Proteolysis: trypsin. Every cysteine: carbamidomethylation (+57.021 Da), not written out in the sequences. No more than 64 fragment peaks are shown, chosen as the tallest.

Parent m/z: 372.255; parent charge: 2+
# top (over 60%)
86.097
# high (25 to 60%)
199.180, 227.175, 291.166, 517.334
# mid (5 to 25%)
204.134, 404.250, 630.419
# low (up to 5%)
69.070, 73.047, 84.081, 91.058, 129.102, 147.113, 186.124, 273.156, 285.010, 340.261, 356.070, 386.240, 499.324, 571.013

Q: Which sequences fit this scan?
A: ILILSGK - 0.99

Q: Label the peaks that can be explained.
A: 147.113: y1; 204.134: y2; 291.166: y3; 404.250: y4; 517.334: y5; 630.419: y6; 227.175: b2; 340.261: b3; 129.102: y1-H2O; 186.124: y2-H2O; 273.156: y3-H2O; 386.240: y4-H2O; 499.324: y5-H2O; 199.180: a2; 84.081: imm(K-NH3); 86.097: imm(L/I)

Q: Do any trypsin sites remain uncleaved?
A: No missed cleavages.